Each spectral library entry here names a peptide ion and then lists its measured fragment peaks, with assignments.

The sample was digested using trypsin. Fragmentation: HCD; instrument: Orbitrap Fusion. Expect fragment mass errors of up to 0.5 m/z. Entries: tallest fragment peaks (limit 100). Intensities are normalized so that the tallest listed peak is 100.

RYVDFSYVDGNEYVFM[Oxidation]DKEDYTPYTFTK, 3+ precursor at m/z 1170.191
129.1 (12.3) "a1 or y1-H2O"
130.0 (9.7)
136.0 (20.6) "immonium Y"
147.1 (11.4) "y1"
169.0 (7.6)
187.1 (7.2)
213.1 (8.6)
230.1 (8.6) "y2-H2O"
244.1 (9.9)
248.1 (15.6) "y2"
257.1 (10.6)
261.1 (8.5)
326.2 (7.4)
344.1 (9.7)
357.2 (8.9)
371.2 (7.2)
395.2 (13.3) "y3"
396.2 (8.7)
410.2 (8.1)
416.2 (7.5)
442.2 (6.2)
462.2 (5.8)
496.2 (12.8) "y4"
498.1 (6.0)
501.4 (5.8)
534.3 (22.6) "b4"
535.4 (8.3) "b4 13C"
557.3 (6.1)
572.3 (6.4)
584.3 (5.8)
600.3 (5.6)
614.2 (5.5)
639.4 (6.5)
659.2 (11.9) "y5"
673.1 (5.7)
697.4 (11.4)
723.4 (21.1) "b12++"
753.3 (8.2)
756.3 (31.5) "y6"
757.4 (9.9) "y6 13C"
787.3 (10.2)
788.4 (8.0)
804.3 (7.6)
854.5 (7.7) "b14++"
857.4 (8.5) "y7"
858.5 (8.8)
889.3 (8.3)
890.8 (7.8)
901.5 (12.8) "y14++"
931.5 (12.6)
941.5 (13.9)
946.3 (10.8)
991.6 (10.4)
992.6 (11.1) "y24+++ or b16-H2O++"
1003.6 (10.3)
1019.5 (12.3)
1025.7 (10.0)
1030.4 (24.1) "b8"
1031.5 (15.6) "b8 13C"
1050.2 (13.6)
1145.4 (22.9) "b9"
1149.2 (100.0)
1164.1 (19.6) "parent-H2O+++"
1164.9 (26.6)
1243.7 (17.5)
1244.7 (21.2)
1245.6 (21.6)
1262.6 (17.8)
1263.6 (12.3)
1264.8 (11.2)
1308.6 (14.3)
1347.7 (15.3)
1377.3 (14.9) "b22++"
1387.8 (37.9)
1388.8 (39.1)
1389.7 (21.2)
1429.0 (8.8)
1430.2 (8.7)
1445.6 (13.0) "b12"
1456.8 (8.6)
1479.8 (7.8)
1488.8 (12.7)
1506.4 (6.3)
1507.5 (9.4) "b24++ or y12"
1535.3 (4.4)
1537.9 (5.9)
1558.3 (5.4)
1583.5 (5.7)
1609.0 (4.8)
1610.0 (5.6)
1621.8 (4.0)
1632.3 (5.5)
1640.4 (3.6)
1654.5 (3.9)
1704.6 (3.6)
1707.8 (4.9) "b14"
1708.9 (7.9)
1709.8 (2.6)
1766.9 (4.9)
1801.8 (2.9) "y14"
Estimated probability: 99%

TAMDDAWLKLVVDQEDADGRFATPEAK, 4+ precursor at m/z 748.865
129.1 (43.3) "y1-H2O"
130.1 (15.3)
136.0 (17.4)
145.1 (68.3) "a2"
159.0 (18.5) "immonium W"
173.1 (52.4) "b2"
201.0 (14.8) "y2-NH3"
218.2 (22.1) "y2"
227.2 (10.0)
228.1 (8.7)
244.1 (7.7)
276.1 (7.3) "a3"
341.1 (5.5)
347.1 (6.7) "y3"
362.1 (7.2)
371.1 (6.9)
373.2 (9.8)
375.2 (5.3)
428.1 (9.2)
444.2 (16.9) "y4"
445.2 (6.7) "y4 13C"
487.1 (6.5)
488.5 (24.9)
494.3 (7.2)
515.4 (7.1)
516.3 (7.9)
549.8 (6.6)
555.3 (7.5)
581.8 (8.2) "y11++"
591.0 (6.4)
613.6 (9.6)
639.4 (11.5) "y12++"
640.4 (11.2)
663.9 (16.7)
686.3 (8.7)
693.2 (9.0)
704.3 (14.5) "y13++"
733.5 (14.3)
768.0 (21.0) "y14++"
797.4 (17.0)
825.4 (26.6) "y15++"
832.7 (21.6)
874.7 (23.7) "y16++"
875.6 (26.1)
881.9 (25.3)
897.4 (54.9) "y24+++"
924.5 (32.7) "y17++"
940.8 (100.0) "y25+++"
941.5 (56.2)
942.3 (17.0)
964.8 (35.0) "y26+++"
981.1 (30.8) "y18++"
1006.2 (9.0)
1015.5 (9.3) "b9-NH3"
1021.1 (7.8)
1023.6 (9.7)
1045.1 (24.8) "y19++"
1051.4 (13.0)
1101.6 (19.3) "y20++"
1123.6 (7.9)
1145.4 (11.5) "b10"
1179.6 (19.8)
1189.3 (9.6) "b21++"
1194.7 (9.6) "y21++"
1206.5 (4.0)
1227.7 (4.0) "b11-NH3"
1236.7 (5.8)
1244.7 (4.7) "b11"
1246.2 (5.5)
1262.3 (4.0)
1302.3 (9.9)
1303.1 (3.2)
1305.6 (4.5)
1326.7 (6.2) "b12-NH3"
1337.8 (4.1)
1339.3 (2.7)
1404.6 (1.8)
1407.8 (1.9)
1412.7 (1.6)
1432.8 (1.2)
1437.7 (1.8)
1465.4 (1.4)
1503.5 (1.5)
1517.8 (1.4)
1518.6 (1.4)
1521.4 (2.2)
1531.7 (1.1)
1549.7 (1.1)
1630.7 (1.6)
1657.8 (1.1)
1758.7 (1.0)
1846.9 (1.1)
Estimated probability: 99%

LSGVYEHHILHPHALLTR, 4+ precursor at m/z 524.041
120.3 (7.3)
129.1 (23.5)
136.2 (13.1) "immonium Y"
155.1 (7.1)
173.1 (23.5) "a2"
175.1 (17.2) "y1"
201.1 (19.5) "b2"
231.1 (8.1)
235.1 (21.6)
244.2 (7.8)
251.3 (5.8)
276.2 (5.7) "y2"
322.2 (9.9)
328.3 (6.4)
329.3 (6.5)
355.9 (20.3) "y6++"
360.8 (6.6)
395.3 (6.7)
404.2 (41.3) "y7++"
404.9 (22.4)
447.8 (13.6)
450.2 (16.4)
473.0 (10.9) "y8++"
482.5 (16.2) "y12+++"
573.4 (23.7) "y5"
579.7 (27.3) "y14+++"
597.3 (42.8)
598.3 (18.0)
612.9 (14.5) "y15+++"
631.8 (63.1) "y16+++"
654.5 (45.8) "y11++"
655.4 (10.8)
660.9 (100.0) "y17+++"
672.2 (14.7)
710.4 (10.0) "y6"
723.1 (24.6) "y12++"
726.3 (28.5)
727.3 (11.2)
743.3 (11.3)
744.4 (10.3)
807.4 (29.5) "y7"
808.3 (14.3) "y7 13C"
827.4 (25.0)
828.4 (14.4)
869.1 (19.7) "y14++"
870.1 (8.6)
923.3 (4.8) "b8"
931.5 (2.8)
944.5 (5.4) "y8"
945.5 (3.4) "y8 13C"
949.4 (4.4)
973.3 (3.1)
1036.4 (6.0) "b9"
1037.4 (2.5) "b9 13C"
1057.6 (7.2) "y9"
1058.5 (4.4) "y9 13C"
1086.6 (4.8)
1087.5 (2.9)
1145.6 (3.7)
1170.7 (3.8) "y10"
1171.8 (1.9) "y10 13C"
1173.6 (5.9)
1174.5 (3.4)
Estimated probability: 99%

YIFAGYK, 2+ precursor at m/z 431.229
120.3 (8.4)
129.2 (9.4)
136.2 (100.0)
137.1 (5.1)
147.1 (17.0) "y1"
191.2 (5.5)
201.2 (8.6)
219.1 (9.3)
249.2 (64.7) "a2"
250.2 (5.8)
276.1 (17.4)
277.1 (9.3) "b2"
310.2 (11.5) "y2"
311.2 (1.4)
332.2 (1.5)
360.2 (1.6)
367.2 (22.5) "y3"
368.2 (2.6) "y3 13C"
411.2 (12.5)
412.2 (2.5)
438.2 (19.5) "y4"
439.1 (5.8) "y4 13C"
473.3 (2.3)
524.1 (1.8)
550.2 (2.1)
567.3 (1.2)
584.7 (2.2)
585.3 (61.8) "y5"
586.2 (13.6) "y5 13C"
601.3 (1.2)
698.3 (14.0) "y6"
699.3 (3.9) "y6 13C"
715.4 (1.6) "b6"
Estimated probability: 99%